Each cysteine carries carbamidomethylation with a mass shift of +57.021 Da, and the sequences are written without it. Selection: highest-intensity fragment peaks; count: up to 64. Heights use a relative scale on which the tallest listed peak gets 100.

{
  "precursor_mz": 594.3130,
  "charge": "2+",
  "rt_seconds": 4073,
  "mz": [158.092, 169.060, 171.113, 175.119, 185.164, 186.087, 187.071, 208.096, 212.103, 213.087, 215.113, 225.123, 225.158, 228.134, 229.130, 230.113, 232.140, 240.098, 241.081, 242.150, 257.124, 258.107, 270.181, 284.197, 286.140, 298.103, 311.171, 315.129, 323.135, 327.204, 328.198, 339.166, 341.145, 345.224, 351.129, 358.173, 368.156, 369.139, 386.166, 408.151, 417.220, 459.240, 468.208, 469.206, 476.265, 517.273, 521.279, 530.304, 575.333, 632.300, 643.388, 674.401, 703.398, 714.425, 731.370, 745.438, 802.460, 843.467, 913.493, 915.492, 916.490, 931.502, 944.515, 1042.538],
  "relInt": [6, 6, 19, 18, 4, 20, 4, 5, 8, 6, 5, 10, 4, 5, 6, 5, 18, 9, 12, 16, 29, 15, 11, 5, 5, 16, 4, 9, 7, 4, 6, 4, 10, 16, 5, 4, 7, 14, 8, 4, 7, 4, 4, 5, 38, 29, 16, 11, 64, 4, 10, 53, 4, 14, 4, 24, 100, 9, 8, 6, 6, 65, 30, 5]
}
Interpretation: AGQEGAVVMLGR (prob. 99%)
Chemical formula: C49H86N16O16S | Precursor mass error: -1.2 ppm | Protein match: YibQ protein (SPO2148, Q5LRI0) | Location: 435-446 | Neutral mass: 1186.611 Da
Assignments: y1-NH3 = 158.092, internal EG-H2O = 169.060, internal AV = 171.113, y1 = 175.119, internal GQ = 186.087, internal EG = 187.071, y2-NH3 = 215.113, internal GAV = 228.134, a3 = 229.130, internal QE-CO = 230.113, y2 = 232.140, b3-NH3 = 240.098, b3 = 257.124, internal QE = 258.107, internal AVV = 270.181, internal GQE = 315.129, internal GAVV = 327.204, y3-NH3 = 328.198, y3 = 345.224, a4 = 358.173, b4-H2O = 368.156, b4-NH3 = 369.139, b4 = 386.166, y4-NH3 = 459.240, y4 = 476.265, y10-H2O^2 = 521.279, y5 = 575.333, y6 = 674.401, y7 = 745.438, y8 = 802.460, y9-H2O = 913.493, y9 = 931.502, y10-NH3 = 1042.538
Probable second peptide in the scan: LQTEALLNQR, 2+, precursor 593.33. Ions: b2 = 242.150, y3 = 417.220, y4 = 530.304, y5 = 643.388, y6 = 714.425, y7 = 843.467, y8 = 944.515

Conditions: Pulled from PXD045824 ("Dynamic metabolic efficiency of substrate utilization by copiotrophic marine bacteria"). Species in the dataset: Alteromonas macleodii and Ruegeria pomeroyi DSS-3. Sample conditions: strain: DSS-3; material: cells; medium: acetate. Peptides were produced with trypsin as the protease. Instrument: Orbitrap Fusion.